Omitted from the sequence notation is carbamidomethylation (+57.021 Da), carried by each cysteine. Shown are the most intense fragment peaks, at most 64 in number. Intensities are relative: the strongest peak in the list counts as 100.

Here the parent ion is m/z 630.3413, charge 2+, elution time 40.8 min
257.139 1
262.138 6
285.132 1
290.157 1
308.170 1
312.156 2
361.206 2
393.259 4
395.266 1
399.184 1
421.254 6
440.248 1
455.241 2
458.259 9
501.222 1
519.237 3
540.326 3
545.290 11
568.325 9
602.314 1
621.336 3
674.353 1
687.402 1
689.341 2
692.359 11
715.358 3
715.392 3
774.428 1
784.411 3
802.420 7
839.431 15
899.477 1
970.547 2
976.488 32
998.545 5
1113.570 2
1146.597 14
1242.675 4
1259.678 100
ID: IGIHFFSPVDK
ID confidence: confident, 99%
Alternatives: n/a
Modified residues: none | Monoisotopic mass: 1258.6710 Da | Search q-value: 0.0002 | Protein match: Multifunctional fatty acid oxidation complex subunit alpha FadJ (CCNA_00074, A0A0H3C4F3) | Protein's organism: Caulobacter vibrioides | Precursor neutral mass: 1258.668 Da | Peptide ends: one end was not made by the enzyme | Residues whose order the peaks leave open: G2-I3
Fragment assignments: 257.139 (internal HF-CO) | 262.138 (y2) | 285.132 (internal HF) | 308.170 (internal GIH) | 312.156 (internal PVD) | 361.206 (y3) | 393.259 (a4) | 399.184 (internal SPVD) | 421.254 (b4) | 440.248 (y4-H2O) | 455.241 (internal GIHF) | 458.259 (y4) | 519.237 (internal HFFS) | 540.326 (a5) | 545.290 (y5) | 568.325 (b5) | 621.336 (p-H2O 2+) | 674.353 (y6-H2O) | 692.359 (y6) | 715.392 (b6) | 774.428 (a7) | 784.411 (b7-H2O) | 802.420 (b7) | 839.431 (y7) | 899.477 (b8) | 970.547 (a9) | 976.488 (y8) | 998.545 (b9) | 1113.570 (b10) | 1146.597 (y10) | 1259.678 (p)

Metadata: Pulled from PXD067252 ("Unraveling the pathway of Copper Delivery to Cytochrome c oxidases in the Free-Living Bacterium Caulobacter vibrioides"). The sample material stems from Caulobacter vibrioides NA1000. Conditions of this sample: strain: NA1000; material: whole cells. Proteins were digested with trypsin. Instrument for these spectra: timsTOF Pro.